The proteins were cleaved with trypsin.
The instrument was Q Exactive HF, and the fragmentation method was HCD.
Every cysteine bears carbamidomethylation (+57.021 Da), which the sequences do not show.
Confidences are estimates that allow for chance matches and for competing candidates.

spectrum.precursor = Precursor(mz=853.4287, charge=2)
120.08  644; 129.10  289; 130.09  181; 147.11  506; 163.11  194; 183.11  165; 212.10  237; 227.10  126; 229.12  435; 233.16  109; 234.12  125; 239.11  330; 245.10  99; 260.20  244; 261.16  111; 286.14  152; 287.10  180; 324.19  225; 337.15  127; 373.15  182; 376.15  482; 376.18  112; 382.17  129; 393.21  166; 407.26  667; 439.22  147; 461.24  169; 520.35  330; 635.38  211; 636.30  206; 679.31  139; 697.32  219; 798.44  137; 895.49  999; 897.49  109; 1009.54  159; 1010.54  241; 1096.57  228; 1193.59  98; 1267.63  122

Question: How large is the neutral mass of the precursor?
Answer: 1704.843 Da, where the mass equals 2 times (m/z − 1.00728).

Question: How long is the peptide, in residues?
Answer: Length: 15 residues.

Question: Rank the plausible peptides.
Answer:
#1 [-17.0265]-QVLDGNSNPYDIFLK (0.99)

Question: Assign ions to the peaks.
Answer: imm. F 120.08 | y1-18 129.10 | y1-17 130.09 | y1 147.11 | a2 183.11 | NP internal 212.10 | LD internal 229.12 | IF-28 internal 233.16 | y2 260.20 | IF internal 261.16 | LDG internal 286.14 | DGN internal 287.10 | b3 324.19 | PYD internal 376.15 | DIF internal 376.18 | y3 407.26 | b4 439.22 | y4 520.35 | y5 635.38 | PYDIF internal 636.30 | b7-18 679.31 | b7 697.32 | y6 798.44 | y7 895.49 | y8 1009.54 | y9 1096.57 | y10-17 1193.59 | y11 1267.63

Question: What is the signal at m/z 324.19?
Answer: What appears at m/z 324.19 is b3, namely the first 3 residues (QVL), charge 1+.

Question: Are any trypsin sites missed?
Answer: There are none.